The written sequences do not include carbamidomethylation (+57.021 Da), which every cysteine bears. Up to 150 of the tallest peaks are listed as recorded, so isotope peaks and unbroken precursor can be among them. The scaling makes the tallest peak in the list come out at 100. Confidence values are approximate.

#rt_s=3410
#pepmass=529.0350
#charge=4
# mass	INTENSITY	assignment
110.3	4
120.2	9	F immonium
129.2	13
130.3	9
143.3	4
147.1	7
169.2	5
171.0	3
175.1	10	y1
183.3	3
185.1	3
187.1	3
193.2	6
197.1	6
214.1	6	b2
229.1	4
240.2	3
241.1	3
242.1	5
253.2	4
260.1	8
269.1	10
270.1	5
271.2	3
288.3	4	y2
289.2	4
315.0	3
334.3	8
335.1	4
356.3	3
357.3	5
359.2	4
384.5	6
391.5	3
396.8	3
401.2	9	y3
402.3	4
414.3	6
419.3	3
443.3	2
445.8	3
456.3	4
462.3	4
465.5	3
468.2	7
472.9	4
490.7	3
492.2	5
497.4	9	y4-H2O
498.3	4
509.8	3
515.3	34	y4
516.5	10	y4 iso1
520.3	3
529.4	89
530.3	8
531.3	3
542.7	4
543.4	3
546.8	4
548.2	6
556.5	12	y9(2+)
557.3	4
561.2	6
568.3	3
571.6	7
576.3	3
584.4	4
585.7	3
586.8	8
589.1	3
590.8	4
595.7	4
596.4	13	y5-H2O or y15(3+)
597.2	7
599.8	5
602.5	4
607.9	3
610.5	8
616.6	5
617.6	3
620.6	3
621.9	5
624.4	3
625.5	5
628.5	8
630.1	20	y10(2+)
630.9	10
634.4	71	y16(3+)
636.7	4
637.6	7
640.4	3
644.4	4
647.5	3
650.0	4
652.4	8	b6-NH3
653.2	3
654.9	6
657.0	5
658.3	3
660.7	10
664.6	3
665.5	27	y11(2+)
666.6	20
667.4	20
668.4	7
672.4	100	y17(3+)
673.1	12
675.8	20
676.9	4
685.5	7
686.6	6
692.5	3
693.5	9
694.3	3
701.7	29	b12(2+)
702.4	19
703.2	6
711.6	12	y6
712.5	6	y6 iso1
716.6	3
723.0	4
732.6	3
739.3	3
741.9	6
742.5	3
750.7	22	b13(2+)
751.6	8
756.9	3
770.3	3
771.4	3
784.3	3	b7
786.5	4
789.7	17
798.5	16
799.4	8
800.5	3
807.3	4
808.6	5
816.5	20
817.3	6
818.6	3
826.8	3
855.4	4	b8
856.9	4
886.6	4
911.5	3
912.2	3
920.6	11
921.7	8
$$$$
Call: VNIRGEDAFERDPVNLIR, probability 0.99
Modifications: none | Calculated mass: 2112.1076 Da | Precursor mass error: +1.6 ppm | Source protein: Bifunctional uridylyltransferase/uridylyl-removing enzyme (glnD, A0AAX3WG94) | Position in protein: 380-397 | Species: Methylorubrum extorquens | Neutral mass: 2112.111 Da | Order not shown by the fragments: I3-D7, E10-D12

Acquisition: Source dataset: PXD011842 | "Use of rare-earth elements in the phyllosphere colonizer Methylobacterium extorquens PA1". Organism: Methylorubrum extorquens PA1. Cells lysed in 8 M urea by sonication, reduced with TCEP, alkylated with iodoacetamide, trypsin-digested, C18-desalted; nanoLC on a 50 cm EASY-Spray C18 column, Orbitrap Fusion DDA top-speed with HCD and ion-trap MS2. Experimental condition: strain: PA1; material: bacterial cells. The proteins were cleaved with trypsin. Run on Orbitrap Fusion, fragmented with HCD. Fragment m/z values are accurate only to about 0.5.